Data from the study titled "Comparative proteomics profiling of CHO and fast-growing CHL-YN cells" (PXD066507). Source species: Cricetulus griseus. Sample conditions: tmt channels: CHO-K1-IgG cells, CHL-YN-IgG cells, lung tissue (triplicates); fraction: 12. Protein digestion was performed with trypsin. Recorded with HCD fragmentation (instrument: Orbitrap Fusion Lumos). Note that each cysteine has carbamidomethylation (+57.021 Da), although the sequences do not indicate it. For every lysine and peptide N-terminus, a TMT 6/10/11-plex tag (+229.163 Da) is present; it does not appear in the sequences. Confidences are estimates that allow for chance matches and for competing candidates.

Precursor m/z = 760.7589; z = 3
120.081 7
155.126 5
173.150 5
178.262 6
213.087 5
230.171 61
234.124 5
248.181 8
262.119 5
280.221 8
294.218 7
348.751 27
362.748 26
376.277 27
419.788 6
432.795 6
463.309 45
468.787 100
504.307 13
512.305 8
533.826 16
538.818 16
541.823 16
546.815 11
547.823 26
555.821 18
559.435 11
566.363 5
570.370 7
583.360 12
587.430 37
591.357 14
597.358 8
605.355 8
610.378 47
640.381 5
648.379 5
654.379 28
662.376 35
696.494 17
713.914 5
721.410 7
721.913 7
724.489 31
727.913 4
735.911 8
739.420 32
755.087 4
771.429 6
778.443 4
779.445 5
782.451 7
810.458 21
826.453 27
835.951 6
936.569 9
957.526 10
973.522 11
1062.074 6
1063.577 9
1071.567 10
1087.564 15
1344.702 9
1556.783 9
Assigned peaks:
y1 +K: 376.28
y2 +S: 463.31
y3 +F: 610.38
y4 +E: 739.42
y5 +A: 810.46
y6 +F: 957.53
y7 +N: 1071.57
y10 +SSV: 1344.70
y12 +PD: 1556.78
b1 +K: 587.43
b1(2+): 294.22
b2 +H: 724.49
b2(2+): 362.75
b4 +PD: 936.57
b4(2+): 468.79
b5(2+) +S: 512.31
b6(2+) +S: 555.82
b7(2+) +V: 605.36
b8(2+) +N: 662.38
b9(2+) +F: 735.91
b10(2+) +A: 771.43
b11(2+) +E: 835.95
y4-18: 721.41
b6-18(2+): 546.82
a1: 559.44
a2: 696.49
p-17(3+): 755.09
internal PD: 213.09
internal NF-28: 234.12
internal NF: 262.12
Imm-F: 120.08
whole tag: 230.17
Interpretation: KHPDSSVNFAEFSK
Match confidence: 0.45
Alternative assignments: KHPDASVNFSEFSK, probability 0.45
More than one sequence is compatible with the scan.
Measured neutral mass: 2279.255 Da